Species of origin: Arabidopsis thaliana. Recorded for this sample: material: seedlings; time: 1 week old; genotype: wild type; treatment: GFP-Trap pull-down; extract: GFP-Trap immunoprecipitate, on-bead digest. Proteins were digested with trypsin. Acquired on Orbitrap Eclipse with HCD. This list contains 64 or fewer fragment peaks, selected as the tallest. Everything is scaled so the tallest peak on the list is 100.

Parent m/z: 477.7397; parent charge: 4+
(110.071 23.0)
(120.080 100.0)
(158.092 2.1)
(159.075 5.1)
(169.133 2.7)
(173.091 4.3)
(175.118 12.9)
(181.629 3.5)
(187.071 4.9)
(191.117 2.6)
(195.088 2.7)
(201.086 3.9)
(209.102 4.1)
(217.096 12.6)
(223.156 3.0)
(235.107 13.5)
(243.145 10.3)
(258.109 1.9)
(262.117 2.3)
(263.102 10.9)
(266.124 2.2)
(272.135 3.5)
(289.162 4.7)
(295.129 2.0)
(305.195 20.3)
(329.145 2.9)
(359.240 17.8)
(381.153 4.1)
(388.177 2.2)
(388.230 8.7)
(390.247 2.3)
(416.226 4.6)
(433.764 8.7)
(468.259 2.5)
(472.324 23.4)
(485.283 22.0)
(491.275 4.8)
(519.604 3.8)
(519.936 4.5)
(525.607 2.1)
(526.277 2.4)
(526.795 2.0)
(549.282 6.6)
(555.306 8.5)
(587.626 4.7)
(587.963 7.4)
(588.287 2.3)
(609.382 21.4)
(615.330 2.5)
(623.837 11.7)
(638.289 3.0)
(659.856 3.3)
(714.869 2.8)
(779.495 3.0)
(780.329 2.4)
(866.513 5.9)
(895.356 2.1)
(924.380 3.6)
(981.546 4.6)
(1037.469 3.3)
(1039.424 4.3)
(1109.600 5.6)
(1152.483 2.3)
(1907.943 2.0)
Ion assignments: 175.118 = y1 | 359.240 = y3 | 472.324 = y4 | 609.382 = y5 | 305.195 = y5 2+ | 390.247 = y7 2+ | 866.513 = y8 | 433.764 = y8 2+ | 981.546 = y9 | 491.275 = y9 2+ | 526.795 = y10 2+ | 1109.600 = y11 | 555.306 = y11 2+ | 623.837 = y12 2+ | 416.226 = y12 3+ | 525.607 = y15 3+ | 549.282 = y16 3+ | 587.626 = y17 3+ | 263.102 = b2 | 158.092 = y1-NH3 | 714.869 = y14-NH3 2+ | 235.107 = a2 | 1907.943 = p | 159.075 = int(DA-CO) | 173.091 = int(AE-CO) | 187.071 = int(DA) | 195.088 = int(HG) | 201.086 = int(AE) | 209.102 = int(AH) | 258.109 = int(EQ) | 266.124 = int(AHG) | 329.145 = int(AEQ) | 381.153 = int(HGAN(deam)) | 110.071 = H immonium | 120.080 = F immonium | 587.963 = y17 3+ 13C
First choice: FDAEQAHGAN(deam)SGIHIALR
Probability: 99%
Alternatives: none found
Modifications: deamidation on N10 | Molecular formula: C82H126N26O27 | Precursor mass error: +0.6 ppm | Observed mass: 1906.930 Da | Order taken from the database: E4-A6, G12-I13, A16-L17